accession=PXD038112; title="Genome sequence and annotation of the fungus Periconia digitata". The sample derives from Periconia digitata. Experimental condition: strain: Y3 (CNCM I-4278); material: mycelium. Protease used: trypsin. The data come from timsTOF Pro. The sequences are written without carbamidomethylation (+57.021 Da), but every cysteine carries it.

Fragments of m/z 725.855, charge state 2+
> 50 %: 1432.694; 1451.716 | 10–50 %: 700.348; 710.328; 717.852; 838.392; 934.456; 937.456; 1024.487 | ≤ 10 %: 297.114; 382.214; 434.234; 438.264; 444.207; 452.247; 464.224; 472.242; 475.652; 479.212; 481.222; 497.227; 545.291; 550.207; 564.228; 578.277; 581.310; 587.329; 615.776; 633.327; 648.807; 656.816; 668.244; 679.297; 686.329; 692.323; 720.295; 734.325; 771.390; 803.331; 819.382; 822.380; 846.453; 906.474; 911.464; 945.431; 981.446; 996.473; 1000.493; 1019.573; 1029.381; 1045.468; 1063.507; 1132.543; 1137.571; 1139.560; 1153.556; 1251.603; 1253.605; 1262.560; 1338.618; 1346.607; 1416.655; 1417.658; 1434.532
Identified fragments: 452.247 = y4, 710.328 = y6, 838.392 = y7, 937.456 = y8, 1024.487 = y9, 1137.571 = y10, 1251.603 = y11, 434.234 = y4-H2O, 692.323 = y6-H2O, 297.114 = b3-NH3, 497.227 = b5-NH3, 444.207 = internal-SVQE
Suggested sequence: QANLSVQEEFTGK [99%]
Chemical formula: C62H99N17O23; Theoretical neutral mass: 1449.7100 Da; Backbone bonds with an ion: 7 of 12; Protein: Sorting nexin MVP1 (PDIGIT_LOCUS14420, A0A9W4XWQ1); Protein positions: 310-322; Species: Periconia digitata; Observed mass: 1449.695 Da; Order not fixed by the main ion series: Q1-A2, F10-K13